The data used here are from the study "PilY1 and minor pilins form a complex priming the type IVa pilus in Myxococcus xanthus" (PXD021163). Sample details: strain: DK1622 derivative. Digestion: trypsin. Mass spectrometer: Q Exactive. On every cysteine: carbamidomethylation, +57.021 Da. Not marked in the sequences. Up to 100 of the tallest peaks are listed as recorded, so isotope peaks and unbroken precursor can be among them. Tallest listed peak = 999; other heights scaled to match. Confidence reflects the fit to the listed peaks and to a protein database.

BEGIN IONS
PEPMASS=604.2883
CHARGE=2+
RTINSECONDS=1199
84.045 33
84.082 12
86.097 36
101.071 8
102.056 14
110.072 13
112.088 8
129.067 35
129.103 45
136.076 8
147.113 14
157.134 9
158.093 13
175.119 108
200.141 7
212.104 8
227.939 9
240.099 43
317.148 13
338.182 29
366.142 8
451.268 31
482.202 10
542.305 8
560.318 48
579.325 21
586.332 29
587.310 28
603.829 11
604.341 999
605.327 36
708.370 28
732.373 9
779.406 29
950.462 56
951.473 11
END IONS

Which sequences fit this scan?
EQGNAEQLYR, firm

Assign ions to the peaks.
- 175.119: y1
- 950.462: y8
- 240.099: b2-18
- 86.097: immonium L/I
- 84.045: immonium E-18
- 451.268: y3
- 779.406: y6
- 338.182: y2
- 708.370: y5
- 579.325: y4
- 102.056: a1
- 158.093: y1-17
- 951.473: y8 M+1
- 482.202: b5-18
- 136.076: immonium Y
- 112.088: immonium R-17
- 101.071: immonium Q

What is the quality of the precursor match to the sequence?
Error -0.7 ppm vs. calculated m/z 604.2887.

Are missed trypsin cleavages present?
The peptide contains none.

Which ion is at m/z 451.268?
m/z 451.268 is due to y3, that is, the last 3 residues (LYR), charge 1+.